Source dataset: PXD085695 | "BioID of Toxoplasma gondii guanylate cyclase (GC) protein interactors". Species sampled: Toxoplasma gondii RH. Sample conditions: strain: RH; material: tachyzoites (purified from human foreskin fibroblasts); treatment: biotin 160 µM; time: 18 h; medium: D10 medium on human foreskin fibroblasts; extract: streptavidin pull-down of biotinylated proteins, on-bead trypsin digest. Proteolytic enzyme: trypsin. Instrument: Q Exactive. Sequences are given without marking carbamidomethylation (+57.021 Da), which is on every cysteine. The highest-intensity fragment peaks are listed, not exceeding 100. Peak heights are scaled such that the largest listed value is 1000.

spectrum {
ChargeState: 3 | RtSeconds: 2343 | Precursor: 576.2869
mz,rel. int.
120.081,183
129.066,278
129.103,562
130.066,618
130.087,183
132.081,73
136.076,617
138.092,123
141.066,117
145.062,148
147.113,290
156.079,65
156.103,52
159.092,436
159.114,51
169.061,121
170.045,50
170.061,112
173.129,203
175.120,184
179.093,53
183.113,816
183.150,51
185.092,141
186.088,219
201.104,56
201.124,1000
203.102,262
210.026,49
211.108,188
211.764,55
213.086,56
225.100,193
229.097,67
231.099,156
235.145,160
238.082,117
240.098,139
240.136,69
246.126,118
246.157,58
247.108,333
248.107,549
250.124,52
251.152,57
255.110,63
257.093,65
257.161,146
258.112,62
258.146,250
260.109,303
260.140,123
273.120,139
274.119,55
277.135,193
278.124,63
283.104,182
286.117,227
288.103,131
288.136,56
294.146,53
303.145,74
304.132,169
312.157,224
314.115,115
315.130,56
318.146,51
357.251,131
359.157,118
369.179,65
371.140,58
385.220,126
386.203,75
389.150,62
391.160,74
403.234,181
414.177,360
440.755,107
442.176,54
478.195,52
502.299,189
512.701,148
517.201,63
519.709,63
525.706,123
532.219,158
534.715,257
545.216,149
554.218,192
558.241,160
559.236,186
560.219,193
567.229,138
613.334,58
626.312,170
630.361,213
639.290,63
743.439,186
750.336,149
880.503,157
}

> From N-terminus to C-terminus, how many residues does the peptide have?
Residue count: 14.

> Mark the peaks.
129.103 is y1-H2O; 130.087 is y1-NH3; 138.092 is y2^2; 147.113 is y1; 201.124 is a2; 211.108 is b2-H2O; 257.161 is y2-H2O; 258.146 is y2-NH3; 312.157 is b3-H2O; 359.157 is internal TEQ; 371.140 is internal EQM-H2O; 385.220 is y3-H2O; 386.203 is y3-NH3; 389.150 is internal EQM; 403.234 is y3; 440.755 is y7^2; 502.299 is y4; 613.334 is y5-NH3; 626.312 is y10-NH3^2; 630.361 is y5; 743.439 is y6; 880.503 is y7

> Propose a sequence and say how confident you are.
EVTEQMEHLQVQQK - 99%

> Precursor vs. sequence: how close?
Referenced to the computed m/z of 576.2858, the error is +1.9 ppm.